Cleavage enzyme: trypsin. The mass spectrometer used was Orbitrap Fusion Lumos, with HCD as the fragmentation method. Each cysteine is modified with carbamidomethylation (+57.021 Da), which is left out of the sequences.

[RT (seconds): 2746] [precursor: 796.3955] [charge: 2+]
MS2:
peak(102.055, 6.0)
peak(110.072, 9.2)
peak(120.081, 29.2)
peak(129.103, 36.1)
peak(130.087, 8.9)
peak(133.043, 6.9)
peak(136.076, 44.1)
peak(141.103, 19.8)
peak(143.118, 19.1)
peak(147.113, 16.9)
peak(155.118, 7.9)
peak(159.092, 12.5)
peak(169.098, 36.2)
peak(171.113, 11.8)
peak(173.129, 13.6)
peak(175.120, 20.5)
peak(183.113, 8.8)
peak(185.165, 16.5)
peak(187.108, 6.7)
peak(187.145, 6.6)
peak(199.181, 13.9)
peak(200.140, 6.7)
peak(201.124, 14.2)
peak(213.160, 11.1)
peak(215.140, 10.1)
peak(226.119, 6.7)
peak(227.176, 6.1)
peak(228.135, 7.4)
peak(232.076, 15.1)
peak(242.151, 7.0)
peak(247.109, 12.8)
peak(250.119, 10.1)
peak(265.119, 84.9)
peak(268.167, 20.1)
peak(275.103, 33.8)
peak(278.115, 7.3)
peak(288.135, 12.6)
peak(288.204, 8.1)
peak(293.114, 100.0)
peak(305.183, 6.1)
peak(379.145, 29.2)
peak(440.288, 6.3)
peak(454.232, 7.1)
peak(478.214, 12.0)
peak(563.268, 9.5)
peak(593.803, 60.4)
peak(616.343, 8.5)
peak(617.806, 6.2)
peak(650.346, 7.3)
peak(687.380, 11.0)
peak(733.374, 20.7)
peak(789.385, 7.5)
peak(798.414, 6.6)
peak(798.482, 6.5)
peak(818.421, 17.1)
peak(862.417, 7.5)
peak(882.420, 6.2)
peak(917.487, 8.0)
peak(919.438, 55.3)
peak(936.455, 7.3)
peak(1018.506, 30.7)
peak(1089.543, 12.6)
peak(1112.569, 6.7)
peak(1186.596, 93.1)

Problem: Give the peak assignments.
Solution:
* 147.113 = y1+ +K
* 305.183 = y3+ +AS
* 563.268 = y5+ +EE
* 733.374 = y7+ +GI
* 862.417 = y8+ +E
* 919.438 = y9+ +G
* 1018.506 = y10+ +V
* 1089.543 = y11+ +A
* 1186.596 = y12+ +P
* 593.803 = y12++
* 650.346 = y13++ +I
* 293.114 = b2+ +EY
* 129.103 = y1-H2O+
* 130.087 = y1-NH3+
* 275.103 = b2-H2O+
* 102.055 = a1+
* 265.119 = a2+
* 141.103 = internal PA-CO
* 143.118 = internal AV-CO
* 169.098 = internal PA
* 171.113 = internal AV
* 228.135 = internal AVG
* 268.167 = internal PAV
* 454.232 = internal PAVGE
* 136.076 = Y immonium

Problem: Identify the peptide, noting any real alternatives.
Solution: EYIPAVGEGIEEASK (0.99)

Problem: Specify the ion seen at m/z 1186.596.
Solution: For m/z 1186.596, the assignment is y12+: the last 12 residues (PAVGEGIEEASK), charge 1+.

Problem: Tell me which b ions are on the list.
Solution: b2.

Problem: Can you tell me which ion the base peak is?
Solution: m/z 293.114 is identified as b2+, representing the first 2 residues (EY), charge 1+.